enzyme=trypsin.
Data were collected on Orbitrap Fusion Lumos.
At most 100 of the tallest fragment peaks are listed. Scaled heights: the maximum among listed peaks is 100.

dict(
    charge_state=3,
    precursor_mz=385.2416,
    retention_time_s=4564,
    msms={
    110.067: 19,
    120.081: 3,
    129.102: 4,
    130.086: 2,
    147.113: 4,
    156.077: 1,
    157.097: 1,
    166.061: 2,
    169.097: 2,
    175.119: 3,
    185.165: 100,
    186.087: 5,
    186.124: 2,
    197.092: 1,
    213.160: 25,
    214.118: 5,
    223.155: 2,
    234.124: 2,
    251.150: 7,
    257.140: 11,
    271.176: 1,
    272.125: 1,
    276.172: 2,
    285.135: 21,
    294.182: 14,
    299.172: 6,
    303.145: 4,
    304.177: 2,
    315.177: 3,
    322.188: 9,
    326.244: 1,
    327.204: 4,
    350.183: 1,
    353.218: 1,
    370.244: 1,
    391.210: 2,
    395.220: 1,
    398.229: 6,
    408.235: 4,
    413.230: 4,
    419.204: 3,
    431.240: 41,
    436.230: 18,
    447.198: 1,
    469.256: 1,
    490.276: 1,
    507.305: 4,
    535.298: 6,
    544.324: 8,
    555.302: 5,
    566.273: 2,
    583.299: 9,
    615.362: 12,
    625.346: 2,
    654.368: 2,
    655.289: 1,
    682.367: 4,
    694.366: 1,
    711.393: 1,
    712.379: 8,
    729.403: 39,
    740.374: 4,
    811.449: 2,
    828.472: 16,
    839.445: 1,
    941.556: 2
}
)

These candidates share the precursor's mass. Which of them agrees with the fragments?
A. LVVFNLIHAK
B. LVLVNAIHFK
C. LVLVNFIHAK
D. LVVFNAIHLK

Final answer: B, LVLVNAIHFK.

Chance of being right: 99%
Marked peaks: 185.165 = a2, 431.240 = y3, 729.403 = y6, 213.160 = b2, 285.135 = internal HF, 436.230 = internal NAIH, 828.472 = y7, 294.182 = y2, 615.362 = y5, 257.140 = internal HF-CO, 322.188 = internal AIH, 712.379 = y6-NH3, 544.324 = y4, 251.150 = internal IH, 299.172 = internal NAI, 214.118 = internal VN, 186.087 = internal NA, 129.102 = y1-H2O, 147.113 = y1, 327.204 = internal LVN, 413.230 = y3-H2O, 120.081 = Imm-F, 130.086 = y1-NH3, 186.124 = internal VN-CO, 223.155 = internal IH-CO, 276.172 = y2-H2O, 811.449 = y7-NH3, 941.556 = y8, 469.256 = internal AIHF, 326.244 = b3